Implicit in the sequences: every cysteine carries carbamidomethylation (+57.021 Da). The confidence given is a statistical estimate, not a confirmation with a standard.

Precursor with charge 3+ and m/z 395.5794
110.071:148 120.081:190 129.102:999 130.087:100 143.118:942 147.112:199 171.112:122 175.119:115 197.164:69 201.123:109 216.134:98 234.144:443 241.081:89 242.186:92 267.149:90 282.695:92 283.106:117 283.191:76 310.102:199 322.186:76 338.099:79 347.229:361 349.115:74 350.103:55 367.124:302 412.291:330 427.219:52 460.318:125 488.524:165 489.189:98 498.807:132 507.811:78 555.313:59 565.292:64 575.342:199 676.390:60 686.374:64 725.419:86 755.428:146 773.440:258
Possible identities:
  GIKLPTDIISK	50%
  GIKLPTDILSK	50%
Mass alone cannot separate the I and L versions.
Precursor neutral mass: 1183.716 Da
Matched peaks (top candidate): 129.102 -> y1-H2O, 130.087 -> y1-NH3, 143.118 -> a2, 147.112 -> y1, 171.112 -> b2, 201.123 -> IS internal, 216.134 -> y2-H2O, 234.144 -> y2, 242.186 -> IK internal, 347.229 -> y3, 412.291 -> b4, 427.219 -> LPTD internal, 460.318 -> y4, 498.807 -> y9-H2O^2, 507.811 -> y9^2, 575.342 -> y5, 676.390 -> y6, 725.419 -> b7, 755.428 -> y7-H2O, 773.440 -> y7

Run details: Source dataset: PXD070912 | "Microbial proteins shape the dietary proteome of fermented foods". Proteins were subjected to digestion with trypsin. Acquired on Orbitrap Exploris 480 with HCD.